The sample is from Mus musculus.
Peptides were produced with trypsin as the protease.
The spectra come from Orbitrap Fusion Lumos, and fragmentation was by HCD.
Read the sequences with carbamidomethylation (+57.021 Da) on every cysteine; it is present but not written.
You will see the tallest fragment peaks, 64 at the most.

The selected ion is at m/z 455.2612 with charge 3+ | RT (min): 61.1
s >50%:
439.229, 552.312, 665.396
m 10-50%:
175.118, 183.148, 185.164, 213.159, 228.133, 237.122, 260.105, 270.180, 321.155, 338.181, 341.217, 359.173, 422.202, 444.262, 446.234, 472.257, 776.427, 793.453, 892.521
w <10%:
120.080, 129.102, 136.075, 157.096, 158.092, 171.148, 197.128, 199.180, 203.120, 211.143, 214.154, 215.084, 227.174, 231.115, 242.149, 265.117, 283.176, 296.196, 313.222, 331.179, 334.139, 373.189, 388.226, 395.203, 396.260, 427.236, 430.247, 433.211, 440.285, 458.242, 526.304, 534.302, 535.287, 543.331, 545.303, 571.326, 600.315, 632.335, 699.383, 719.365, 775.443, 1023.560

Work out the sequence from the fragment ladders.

The precursor at m/z 455.2612 with charge 3+ has a neutral mass of 1362.762 Da.

y ladder as read from the C-terminus, with water plus a proton (19.018) as the base:
y1 175.118: +156.100 = R
y2 338.181: +163.063 = Y
y3 439.229: +101.048 = T
y4 552.312: +113.083 = L/I
y5 665.396: +113.084 = L/I
y6 793.453: +128.057 = Q
y7 892.521: +99.068 = V
y8 1023.560: +131.039 = M
Gap from the last y ion to MH+: 340.21 = an unassigned stretch

b-ion ladder, read starting at the N-terminus, from a single proton (1.007):
b2 213.159: +212.152 = perhaps L/I + V (order unknown)
b3 270.180: +57.021 = G
b4 341.217: +71.037 = A
b5 472.257: +131.040 = M
b6 571.326: +99.069 = V
b7 699.383: +128.057 = Q

Sequence with mass gaps: [212.152]GAMVQLLTYR. Any L could be I.

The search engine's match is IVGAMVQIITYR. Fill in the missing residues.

IV weighs 212.152, for the gap of 212.152.
The whole peptide comes to 1362.769 Da, against 1362.762 measured.

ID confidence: high
Annotated peaks: 552.312 = y4; 665.396 = y5; 439.229 = y3; 793.453 = y6; 359.173 = MVQ internal; 185.164 = a2; 472.257 = b5; 175.118 = y1; 341.217 = b4; 776.427 = y6-NH3; 260.105 = GAM internal; 228.133 = VQ internal; 321.155 = y2-NH3; 892.521 = y7; 338.181 = y2; 270.180 = b3; 237.122 = TY-CO internal; 213.159 = b2; 444.262 = a5; 422.202 = y3-NH3; 313.222 = a4; 388.226 = y6-H2O(2+); 571.326 = b6; 203.120 = MV-CO internal; 136.075 = immonium Y; 699.383 = b7; 265.117 = TY internal; 242.149 = QI internal; 199.180 = II-CO internal; 543.331 = a6; 158.092 = y1-NH3; 535.287 = y4-NH3; 775.443 = y6-H2O; 129.102 = VG-CO internal; 534.302 = y4-H2O; 227.174 = II internal; 231.115 = MV internal; 214.154 = QI-CO internal; 157.096 = VG internal; 1023.560 = y8